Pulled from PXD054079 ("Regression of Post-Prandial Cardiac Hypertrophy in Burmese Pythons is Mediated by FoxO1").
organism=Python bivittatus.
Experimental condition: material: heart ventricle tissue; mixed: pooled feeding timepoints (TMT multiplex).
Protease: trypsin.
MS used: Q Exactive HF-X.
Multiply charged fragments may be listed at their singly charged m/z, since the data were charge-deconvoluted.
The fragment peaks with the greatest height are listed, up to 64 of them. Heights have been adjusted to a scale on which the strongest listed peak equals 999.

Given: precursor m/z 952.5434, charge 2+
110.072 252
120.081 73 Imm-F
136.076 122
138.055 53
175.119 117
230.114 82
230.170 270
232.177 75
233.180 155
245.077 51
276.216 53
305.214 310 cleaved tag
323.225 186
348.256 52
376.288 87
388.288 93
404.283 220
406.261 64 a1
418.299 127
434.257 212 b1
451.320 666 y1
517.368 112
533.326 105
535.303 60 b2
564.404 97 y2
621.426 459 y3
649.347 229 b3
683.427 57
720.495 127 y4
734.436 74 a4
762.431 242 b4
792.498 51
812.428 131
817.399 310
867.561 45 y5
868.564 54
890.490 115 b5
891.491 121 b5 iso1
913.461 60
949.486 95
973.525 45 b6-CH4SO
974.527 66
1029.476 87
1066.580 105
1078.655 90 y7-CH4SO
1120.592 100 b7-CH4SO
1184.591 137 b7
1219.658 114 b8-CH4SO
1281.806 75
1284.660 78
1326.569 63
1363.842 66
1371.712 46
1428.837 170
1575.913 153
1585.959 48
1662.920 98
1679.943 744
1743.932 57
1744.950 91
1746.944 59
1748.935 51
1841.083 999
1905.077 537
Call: [TMTpro]-ETNIQM[Oxidation]FVGLK[TMTpro] (very high)
PTMs: a TMTpro tag on the N-terminus, oxidation on M6 and a TMTpro tag on K11
Chemical formula: C73[13C]14H144N16[15N]4O24S
Theoretical neutral mass: 1903.0734 Da
Error: -0.6 ppm
Share of listed intensity explained: 34%
Bond coverage: 10 of 10
Protein: Selenocysteine-specific elongation factor (EEFSEC, A0A9F5MXC1)
Organism: Python bivittatus
Observed mass: 1903.072 Da